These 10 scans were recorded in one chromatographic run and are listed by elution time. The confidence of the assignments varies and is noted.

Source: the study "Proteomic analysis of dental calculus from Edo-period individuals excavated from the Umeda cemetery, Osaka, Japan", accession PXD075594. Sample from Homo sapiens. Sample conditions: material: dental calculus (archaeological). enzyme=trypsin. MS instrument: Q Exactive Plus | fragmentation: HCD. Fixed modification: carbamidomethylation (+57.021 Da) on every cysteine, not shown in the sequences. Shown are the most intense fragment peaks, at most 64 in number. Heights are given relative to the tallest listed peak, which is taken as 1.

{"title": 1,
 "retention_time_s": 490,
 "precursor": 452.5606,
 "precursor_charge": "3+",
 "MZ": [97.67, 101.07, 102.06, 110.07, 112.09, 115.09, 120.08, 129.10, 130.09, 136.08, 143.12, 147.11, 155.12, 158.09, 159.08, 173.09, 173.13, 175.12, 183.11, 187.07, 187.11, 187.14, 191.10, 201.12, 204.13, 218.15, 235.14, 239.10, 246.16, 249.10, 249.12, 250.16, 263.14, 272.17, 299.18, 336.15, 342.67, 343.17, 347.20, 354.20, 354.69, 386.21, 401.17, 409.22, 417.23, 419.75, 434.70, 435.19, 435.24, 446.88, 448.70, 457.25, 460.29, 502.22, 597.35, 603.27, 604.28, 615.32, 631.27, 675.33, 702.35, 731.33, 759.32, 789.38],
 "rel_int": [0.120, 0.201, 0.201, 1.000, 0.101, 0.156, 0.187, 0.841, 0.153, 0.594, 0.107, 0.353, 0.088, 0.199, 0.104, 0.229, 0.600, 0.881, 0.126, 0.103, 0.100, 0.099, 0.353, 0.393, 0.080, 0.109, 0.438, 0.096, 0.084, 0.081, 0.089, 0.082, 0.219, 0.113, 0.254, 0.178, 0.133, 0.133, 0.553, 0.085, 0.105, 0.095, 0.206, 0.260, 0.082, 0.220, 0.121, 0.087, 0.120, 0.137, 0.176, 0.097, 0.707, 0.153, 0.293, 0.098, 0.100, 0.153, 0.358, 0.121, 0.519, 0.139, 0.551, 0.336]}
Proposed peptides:
1) REN(+0.98)TQ(+0.98)QHITAR (95%)
Matched intensity: 43%
Bonds covered: 8 of 10
Organism: Homo sapiens
Order not fixed by the main ion series: R1-N3
Peak identities:
y1+: 175.12
y2+: 246.16
y3+: 347.20
y4+: 460.29
y5+: 597.35
y5++: 299.18
b3+: 401.17
b4+: 502.22
b5+: 631.27
b6+: 759.32
b7++: 448.70
y1-NH3+: 158.09
y6-H2O++: 354.20
y6-NH3++: 354.69
a5+: 603.27
a6+: 731.33
parent-NH3+++: 446.88
immonium Q: 101.07
immonium E: 102.06
immonium H: 110.07
immonium R-NH3: 112.09

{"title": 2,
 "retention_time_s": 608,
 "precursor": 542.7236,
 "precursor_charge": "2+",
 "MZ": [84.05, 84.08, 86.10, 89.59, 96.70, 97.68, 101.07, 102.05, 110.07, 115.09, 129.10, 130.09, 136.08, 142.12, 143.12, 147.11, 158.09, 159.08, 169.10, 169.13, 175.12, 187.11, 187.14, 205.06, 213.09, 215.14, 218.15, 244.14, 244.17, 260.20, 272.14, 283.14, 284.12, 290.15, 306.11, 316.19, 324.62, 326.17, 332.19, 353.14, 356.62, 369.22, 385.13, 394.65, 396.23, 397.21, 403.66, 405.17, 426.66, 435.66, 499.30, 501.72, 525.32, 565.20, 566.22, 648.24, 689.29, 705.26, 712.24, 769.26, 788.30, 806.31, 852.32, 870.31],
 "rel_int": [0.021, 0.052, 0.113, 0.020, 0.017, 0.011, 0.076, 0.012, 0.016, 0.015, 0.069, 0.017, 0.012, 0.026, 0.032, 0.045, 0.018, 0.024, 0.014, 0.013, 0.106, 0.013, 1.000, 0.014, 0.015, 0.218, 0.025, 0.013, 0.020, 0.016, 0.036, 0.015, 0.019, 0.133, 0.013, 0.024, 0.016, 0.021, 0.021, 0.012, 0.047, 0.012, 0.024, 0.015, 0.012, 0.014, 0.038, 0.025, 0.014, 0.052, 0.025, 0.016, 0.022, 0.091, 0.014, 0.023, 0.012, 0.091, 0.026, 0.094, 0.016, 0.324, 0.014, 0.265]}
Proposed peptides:
1) TITGM(+15.99)CN(+0.98)N(+0.98)R (99%)
Matched intensity: 77%
Bonds covered: 7 of 8
Organism: Homo sapiens
Order not fixed by the main ion series: T1-I2
Peak identities:
y1+: 175.12
y2+: 290.15
y3+: 405.17
y4+: 565.20
y5+: 712.24
y5++: 356.62
y6+: 769.26
y6++: 385.13
y7+: 870.31
y7++: 435.66
b2+: 215.14
b3+: 316.19
y1-NH3+: 158.09
y2-H2O+: 272.14
y5-CH4SO+: 648.24
y5-CH4SO++: 324.62
y6-CH4SO+: 705.26
y6-CH4SO++: 353.14
y7-CH4SO+: 806.31
y7-CH4SO++: 403.66
a2+: 187.14
internal TG: 159.08
internal GM(+15.99): 205.06
internal TGM(+15.99): 306.11
immonium L/I: 86.10

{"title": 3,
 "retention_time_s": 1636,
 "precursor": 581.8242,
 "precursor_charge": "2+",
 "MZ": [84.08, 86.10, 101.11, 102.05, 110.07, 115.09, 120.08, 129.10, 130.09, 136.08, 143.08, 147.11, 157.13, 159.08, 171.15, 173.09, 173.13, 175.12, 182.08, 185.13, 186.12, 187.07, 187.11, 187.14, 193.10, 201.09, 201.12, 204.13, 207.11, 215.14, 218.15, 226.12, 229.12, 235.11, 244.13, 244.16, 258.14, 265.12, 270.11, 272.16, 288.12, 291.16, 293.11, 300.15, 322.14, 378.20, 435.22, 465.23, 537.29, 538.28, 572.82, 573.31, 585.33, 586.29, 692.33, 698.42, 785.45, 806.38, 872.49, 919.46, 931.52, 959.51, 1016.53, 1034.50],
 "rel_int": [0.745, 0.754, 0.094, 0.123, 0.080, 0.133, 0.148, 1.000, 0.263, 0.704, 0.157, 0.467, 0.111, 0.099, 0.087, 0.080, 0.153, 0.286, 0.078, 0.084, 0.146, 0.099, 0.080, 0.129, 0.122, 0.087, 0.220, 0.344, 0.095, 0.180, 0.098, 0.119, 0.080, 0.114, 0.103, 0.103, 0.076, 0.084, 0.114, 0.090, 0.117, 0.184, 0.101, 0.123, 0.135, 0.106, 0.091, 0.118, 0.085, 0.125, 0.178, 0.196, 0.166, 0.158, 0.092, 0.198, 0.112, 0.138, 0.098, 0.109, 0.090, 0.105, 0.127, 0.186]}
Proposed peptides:
1) RIESVLSSSGK (99%)
Matched intensity: 51%
Bonds covered: 6 of 10
Organism: Homo sapiens
Order not fixed by the main ion series: R1-V5
Peak identities:
y1+: 147.11
y2+: 204.13
y3+: 291.16
y4+: 378.20
y5+: 465.23
b5+: 585.33
b6+: 698.42
b7+: 785.45
b8+: 872.49
b9+: 959.51
b10+: 1016.53
y1-H2O+: 129.10
y1-NH3+: 130.09
y2-H2O+: 186.12
y2-NH3+: 187.11
a9+: 931.52
parent-H2O++: 572.82
parent-NH3++: 573.31
immonium K-NH3: 84.08
immonium L/I: 86.10
immonium K: 101.11
immonium E: 102.05

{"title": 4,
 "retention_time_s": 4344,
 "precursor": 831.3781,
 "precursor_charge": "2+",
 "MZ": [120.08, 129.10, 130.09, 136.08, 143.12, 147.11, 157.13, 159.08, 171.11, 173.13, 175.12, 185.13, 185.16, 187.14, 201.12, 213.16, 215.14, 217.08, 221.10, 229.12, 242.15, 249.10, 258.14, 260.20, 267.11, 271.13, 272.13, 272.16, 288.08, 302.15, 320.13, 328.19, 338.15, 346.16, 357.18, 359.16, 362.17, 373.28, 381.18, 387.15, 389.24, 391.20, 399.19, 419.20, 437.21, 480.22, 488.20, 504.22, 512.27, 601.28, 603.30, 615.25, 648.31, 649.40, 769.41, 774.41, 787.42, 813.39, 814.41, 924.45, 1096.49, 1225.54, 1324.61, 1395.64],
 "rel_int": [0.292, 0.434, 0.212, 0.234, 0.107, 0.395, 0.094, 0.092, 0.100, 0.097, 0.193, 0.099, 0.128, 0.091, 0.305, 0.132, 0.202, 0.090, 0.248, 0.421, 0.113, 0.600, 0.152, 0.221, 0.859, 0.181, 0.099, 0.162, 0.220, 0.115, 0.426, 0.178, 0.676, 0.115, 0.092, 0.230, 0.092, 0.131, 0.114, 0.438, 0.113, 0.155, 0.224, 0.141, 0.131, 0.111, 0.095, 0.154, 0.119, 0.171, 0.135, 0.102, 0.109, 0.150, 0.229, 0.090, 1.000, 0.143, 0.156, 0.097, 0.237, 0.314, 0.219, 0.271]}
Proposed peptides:
1) EHAVEGDCDFQ(+0.98)LLK (98%)
Matched intensity: 43%
Bonds covered: 9 of 13
Organism: Homo sapiens
Order not fixed by the main ion series: E1-H2, G6-D7, C8-D9, F10-Q11
Peak identities:
y1+: 147.11
y2+: 260.20
y3+: 373.28
y5+: 649.40
y7+: 924.45
y9+: 1096.49
y10+: 1225.54
y11+: 1324.61
y12+: 1395.64
b2+: 267.11
b3+: 338.15
b4+: 437.21
y1-H2O+: 129.10
y1-NH3+: 130.09
b2-H2O+: 249.10
b3-H2O+: 320.13
b4-H2O+: 419.20
internal AVEG: 357.18
immonium F: 120.08

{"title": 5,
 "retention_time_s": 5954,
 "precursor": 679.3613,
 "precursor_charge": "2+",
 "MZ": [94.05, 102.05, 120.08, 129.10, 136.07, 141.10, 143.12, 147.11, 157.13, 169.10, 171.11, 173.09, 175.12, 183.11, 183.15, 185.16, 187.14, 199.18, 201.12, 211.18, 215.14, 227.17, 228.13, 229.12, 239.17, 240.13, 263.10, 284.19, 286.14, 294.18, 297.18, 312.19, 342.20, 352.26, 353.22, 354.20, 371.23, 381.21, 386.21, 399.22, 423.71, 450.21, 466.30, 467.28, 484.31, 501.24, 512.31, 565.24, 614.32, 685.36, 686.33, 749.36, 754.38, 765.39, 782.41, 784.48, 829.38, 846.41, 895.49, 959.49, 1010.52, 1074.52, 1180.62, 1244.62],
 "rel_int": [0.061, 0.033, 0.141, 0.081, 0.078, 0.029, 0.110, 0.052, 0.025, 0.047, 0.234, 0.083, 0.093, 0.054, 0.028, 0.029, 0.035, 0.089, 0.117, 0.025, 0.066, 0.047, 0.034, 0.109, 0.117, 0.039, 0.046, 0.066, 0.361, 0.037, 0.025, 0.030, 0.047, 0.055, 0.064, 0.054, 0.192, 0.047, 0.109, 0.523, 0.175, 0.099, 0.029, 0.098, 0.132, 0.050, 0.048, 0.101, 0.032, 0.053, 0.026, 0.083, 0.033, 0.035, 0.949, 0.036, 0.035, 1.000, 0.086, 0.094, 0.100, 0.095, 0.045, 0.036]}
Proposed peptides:
1) IGLDLPALN(+0.98)M(+15.99)QR (95%)
Matched intensity: 76%
Bonds covered: 9 of 11
Organism: Homo sapiens
Order not fixed by the main ion series: A7-L8, M10-Q11
Peak identities:
y1+: 175.12
y3+: 450.21
y4+: 565.24
y6+: 749.36
y7+: 846.41
y7++: 423.71
y8+: 959.49
y9+: 1074.52
y11+: 1244.62
b2+: 171.11
b3+: 284.19
b4+: 399.22
b5+: 512.31
y3-CH4SO+: 386.21
y4-CH4SO+: 501.24
y5-CH4SO+: 614.32
y6-CH4SO+: 685.36
y7-CH4SO+: 782.41
y7-NH3+: 829.38
y8-CH4SO+: 895.49
y9-CH4SO+: 1010.52
y11-CH4SO+: 1180.62
b4-H2O+: 381.21
a2+: 143.12
a4+: 371.23
a5+: 484.31
internal PA-CO: 141.10
internal PA: 169.10
internal LD-CO: 201.12
internal LD: 229.12
internal GLD: 286.14
internal LDL: 342.20

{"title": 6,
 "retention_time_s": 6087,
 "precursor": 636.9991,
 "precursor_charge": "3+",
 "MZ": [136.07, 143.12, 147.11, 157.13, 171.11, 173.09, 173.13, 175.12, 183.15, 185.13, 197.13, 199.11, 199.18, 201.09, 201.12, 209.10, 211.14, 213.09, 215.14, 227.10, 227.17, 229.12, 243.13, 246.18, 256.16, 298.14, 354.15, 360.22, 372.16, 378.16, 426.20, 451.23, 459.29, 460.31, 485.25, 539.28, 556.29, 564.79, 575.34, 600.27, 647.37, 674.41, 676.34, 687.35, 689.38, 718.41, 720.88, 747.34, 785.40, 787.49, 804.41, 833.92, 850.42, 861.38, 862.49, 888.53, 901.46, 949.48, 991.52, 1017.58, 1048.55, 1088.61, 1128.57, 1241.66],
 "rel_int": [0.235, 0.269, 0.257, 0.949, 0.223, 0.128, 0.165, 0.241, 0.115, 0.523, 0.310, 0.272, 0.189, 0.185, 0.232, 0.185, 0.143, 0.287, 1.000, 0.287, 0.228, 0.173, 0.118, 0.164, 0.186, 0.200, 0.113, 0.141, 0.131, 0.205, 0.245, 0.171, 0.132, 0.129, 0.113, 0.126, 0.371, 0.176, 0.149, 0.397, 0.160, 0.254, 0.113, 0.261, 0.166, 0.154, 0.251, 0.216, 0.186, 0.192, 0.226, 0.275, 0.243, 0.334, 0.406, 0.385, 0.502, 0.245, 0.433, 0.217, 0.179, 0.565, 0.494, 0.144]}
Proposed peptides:
1) EIPEAQIHEGFQELLR (99%)
Matched intensity: 26%
Bonds covered: 7 of 15
Organism: Homo sapiens
Order not fixed by the main ion series: E1-I2, A5-Q6, E9-L15
Peak identities:
y1+: 175.12
y8+: 991.52
y9+: 1128.57
y9++: 564.79
y10+: 1241.66
y12++: 720.88
y13++: 785.40
y14++: 833.92
y14+++: 556.29
b2+: 243.13
a2+: 215.14
internal PEA: 298.14
internal PEAQ: 426.20
internal PEAQI: 539.28

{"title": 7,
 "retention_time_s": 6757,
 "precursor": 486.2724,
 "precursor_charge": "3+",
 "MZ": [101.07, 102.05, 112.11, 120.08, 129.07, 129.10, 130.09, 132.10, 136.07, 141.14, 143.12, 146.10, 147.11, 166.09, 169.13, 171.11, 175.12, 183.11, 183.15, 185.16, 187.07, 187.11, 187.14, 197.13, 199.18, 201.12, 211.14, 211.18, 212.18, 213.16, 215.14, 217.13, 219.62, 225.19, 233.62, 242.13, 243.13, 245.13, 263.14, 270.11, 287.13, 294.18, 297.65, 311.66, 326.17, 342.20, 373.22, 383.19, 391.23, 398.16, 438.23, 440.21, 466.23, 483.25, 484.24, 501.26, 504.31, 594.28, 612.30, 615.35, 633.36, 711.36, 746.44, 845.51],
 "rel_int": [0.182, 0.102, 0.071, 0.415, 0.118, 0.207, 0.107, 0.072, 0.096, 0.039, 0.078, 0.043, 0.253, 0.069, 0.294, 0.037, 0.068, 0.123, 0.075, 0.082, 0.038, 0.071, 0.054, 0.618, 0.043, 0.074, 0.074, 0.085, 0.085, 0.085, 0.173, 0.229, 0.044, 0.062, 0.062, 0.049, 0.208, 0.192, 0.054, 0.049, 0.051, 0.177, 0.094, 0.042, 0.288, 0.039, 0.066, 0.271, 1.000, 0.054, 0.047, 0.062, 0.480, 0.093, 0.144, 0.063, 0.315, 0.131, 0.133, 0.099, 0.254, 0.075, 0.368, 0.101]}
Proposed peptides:
1) (+26.02)-VAEGTQVLELPFK (90%)
Matched intensity: 79%
Bonds covered: 11 of 12
Organism: Homo sapiens
Order not fixed by the main ion series: V1-A2
Peak identities:
y1+: 147.11
y2+: 294.18
y3+: 391.23
y4+: 504.31
y5+: 633.36
y6+: 746.44
y7+: 845.51
b2+: 197.13
b3+: 326.17
b4+: 383.19
b5+: 484.24
b6+: 612.30
b7+: 711.36
y1-H2O+: 129.10
y1-NH3+: 130.09
y3-H2O+: 373.22
y5-H2O+: 615.35
b5-H2O+: 466.23
b6-H2O+: 594.28
a2+: 169.13
internal LP-CO: 183.15
internal VL-CO: 185.16
internal EG: 187.07
internal LP: 211.14
internal VL: 213.16
internal LE-CO: 215.14
internal PF-CO: 217.13
internal LE: 243.13
internal PF: 245.13
internal GTQ: 287.13
internal VLE: 342.20
immonium Q: 101.07
immonium E: 102.05
immonium F: 120.08

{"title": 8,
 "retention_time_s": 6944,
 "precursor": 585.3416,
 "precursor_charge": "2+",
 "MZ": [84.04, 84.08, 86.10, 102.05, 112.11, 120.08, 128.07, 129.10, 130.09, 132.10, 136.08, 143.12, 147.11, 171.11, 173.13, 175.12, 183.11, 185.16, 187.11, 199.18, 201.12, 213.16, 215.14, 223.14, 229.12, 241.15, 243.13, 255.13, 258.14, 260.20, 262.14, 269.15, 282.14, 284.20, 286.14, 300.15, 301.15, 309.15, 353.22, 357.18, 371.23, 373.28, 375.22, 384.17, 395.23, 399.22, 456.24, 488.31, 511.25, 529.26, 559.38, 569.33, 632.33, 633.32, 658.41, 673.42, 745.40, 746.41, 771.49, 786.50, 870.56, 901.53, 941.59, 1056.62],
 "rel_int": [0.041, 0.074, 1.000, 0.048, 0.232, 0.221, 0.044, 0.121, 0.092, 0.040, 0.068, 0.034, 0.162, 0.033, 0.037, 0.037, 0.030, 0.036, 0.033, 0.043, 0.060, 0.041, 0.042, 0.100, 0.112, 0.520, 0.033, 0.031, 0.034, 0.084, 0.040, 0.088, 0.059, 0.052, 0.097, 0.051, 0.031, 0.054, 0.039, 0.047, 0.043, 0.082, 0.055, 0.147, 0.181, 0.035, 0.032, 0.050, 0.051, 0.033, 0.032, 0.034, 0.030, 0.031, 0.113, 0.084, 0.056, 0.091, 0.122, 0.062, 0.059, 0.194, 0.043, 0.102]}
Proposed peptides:
1) (+26.02)-ELDLNSVLLK (90%)
Matched intensity: 55%
Bonds covered: 7 of 9
Organism: Homo sapiens
Order not fixed by the main ion series: E1-L2, S6-V7
Peak identities:
y1+: 147.11
y2+: 260.20
y3+: 373.28
y5+: 559.38
y6+: 673.42
y7+: 786.50
y8+: 901.53
b2+: 269.15
b3+: 384.17
y1-H2O+: 129.10
y1-NH3+: 130.09
a1+: 128.07
a2+: 241.15
internal VL-CO: 185.16
internal SV: 187.11
internal LD-CO: 201.12
internal VL: 213.16
internal LD: 229.12
internal NSV: 301.15
internal LDLN: 456.24
immonium E-H2O: 84.04
immonium K-NH3: 84.08
immonium L/I: 86.10
immonium E: 102.05

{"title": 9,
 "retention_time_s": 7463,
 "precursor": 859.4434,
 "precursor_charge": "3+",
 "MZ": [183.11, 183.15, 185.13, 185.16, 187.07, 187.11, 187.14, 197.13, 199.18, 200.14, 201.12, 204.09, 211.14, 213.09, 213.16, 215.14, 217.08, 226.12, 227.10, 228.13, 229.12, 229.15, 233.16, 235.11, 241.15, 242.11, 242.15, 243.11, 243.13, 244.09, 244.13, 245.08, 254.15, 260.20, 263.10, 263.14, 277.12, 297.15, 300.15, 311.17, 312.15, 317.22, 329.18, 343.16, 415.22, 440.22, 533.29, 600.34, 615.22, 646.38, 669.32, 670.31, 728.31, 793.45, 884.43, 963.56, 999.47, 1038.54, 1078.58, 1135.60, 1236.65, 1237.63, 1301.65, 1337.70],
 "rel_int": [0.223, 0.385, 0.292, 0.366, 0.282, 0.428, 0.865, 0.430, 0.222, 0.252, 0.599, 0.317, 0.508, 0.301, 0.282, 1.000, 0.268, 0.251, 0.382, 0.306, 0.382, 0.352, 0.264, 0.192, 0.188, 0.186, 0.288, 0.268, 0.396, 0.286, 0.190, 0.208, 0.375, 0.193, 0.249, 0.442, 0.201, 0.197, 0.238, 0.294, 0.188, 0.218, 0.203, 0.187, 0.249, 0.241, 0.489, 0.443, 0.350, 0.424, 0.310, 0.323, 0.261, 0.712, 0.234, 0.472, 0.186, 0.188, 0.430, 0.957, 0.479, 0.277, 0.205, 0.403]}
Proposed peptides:
1) TLNQPDSQLQLTTGN(+0.98)GLFLSEGLK as its M+1 isotope (55%)
2) TLNQPDSQLQ(+0.98)LTTGN(+0.98)GLFLSEGLK (25%)
3) TLNQPDSQ(+0.98)LQLTTGN(+0.98)GLFLSEGLK (5%)
Organism: Homo sapiens
Peak identities, assuming the first:
y2+: 260.20
y3+: 317.22
y5+: 533.29
y6+: 646.38
y7+: 793.45
y9+: 963.56
y10+: 1078.58
y11+: 1135.60
y12+: 1236.65
y13+: 1337.70
y23++: 1237.63
b2+: 215.14
b3+: 329.18
b6+: 669.32
b8+: 884.43
b2-H2O+: 197.13
b3-H2O+: 311.17
b3-NH3+: 312.15
b4-NH3+: 440.22
a2+: 187.14
internal LS-H2O: 183.11
internal EG: 187.07
internal LN-CO: 200.14
internal LS: 201.12
internal PD: 213.09
internal SE: 217.08
internal QP: 226.12
internal LN: 228.13
internal QL: 242.15
internal NQ: 243.11
internal EGL: 300.15
internal GN(+0.98)GL: 343.16

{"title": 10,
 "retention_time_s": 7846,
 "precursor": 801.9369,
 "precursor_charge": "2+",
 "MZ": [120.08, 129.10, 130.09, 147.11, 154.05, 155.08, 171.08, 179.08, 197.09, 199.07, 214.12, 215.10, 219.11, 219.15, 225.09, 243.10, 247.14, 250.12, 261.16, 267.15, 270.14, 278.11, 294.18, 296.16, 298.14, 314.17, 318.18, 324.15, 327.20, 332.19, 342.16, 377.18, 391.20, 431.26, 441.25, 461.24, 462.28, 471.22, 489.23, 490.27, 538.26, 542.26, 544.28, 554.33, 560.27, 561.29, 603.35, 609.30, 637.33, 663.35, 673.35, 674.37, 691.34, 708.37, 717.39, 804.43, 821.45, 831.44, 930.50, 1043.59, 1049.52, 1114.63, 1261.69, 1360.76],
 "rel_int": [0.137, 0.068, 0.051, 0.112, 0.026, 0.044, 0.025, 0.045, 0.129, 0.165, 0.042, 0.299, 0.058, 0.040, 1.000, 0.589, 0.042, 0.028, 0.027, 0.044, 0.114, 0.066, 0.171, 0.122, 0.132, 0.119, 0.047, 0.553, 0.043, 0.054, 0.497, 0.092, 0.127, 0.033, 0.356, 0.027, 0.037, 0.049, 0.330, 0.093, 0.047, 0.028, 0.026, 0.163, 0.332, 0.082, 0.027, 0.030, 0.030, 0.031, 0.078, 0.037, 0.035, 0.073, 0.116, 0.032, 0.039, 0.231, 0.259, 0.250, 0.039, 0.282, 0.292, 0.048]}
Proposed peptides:
1) (+26.02)-DTVFALVNYIFFK (85%)
Matched intensity: 85%
Bonds covered: 11 of 12
Organism: Homo sapiens
Order not fixed by the main ion series: D1-T2
Peak identities:
y1+: 147.11
y2+: 294.18
y3+: 441.25
y4+: 554.33
y5+: 717.39
y6+: 831.44
y7+: 930.50
y8+: 1043.59
y9+: 1114.63
y10+: 1261.69
y11+: 1360.76
b2+: 243.10
b3+: 342.16
b4+: 489.23
b5+: 560.27
b6+: 673.35
b9+: 1049.52
y1-H2O+: 129.10
y1-NH3+: 130.09
b2-H2O+: 225.09
b3-H2O+: 324.15
b4-H2O+: 471.22
b5-H2O+: 542.26
a2+: 215.10
a3+: 314.17
a4+: 461.24
internal VN: 214.12
internal FA: 219.11
internal VF-CO: 219.15
internal VF: 247.14
internal NY-CO: 250.12
internal IF: 261.16
internal NY: 278.11
internal VFA: 318.18
internal LVN: 327.20
internal FAL: 332.19
internal VNY: 377.18
internal NYI: 391.20
internal VFAL: 431.26
internal LVNY: 490.27
internal NYIF: 538.26
immonium F: 120.08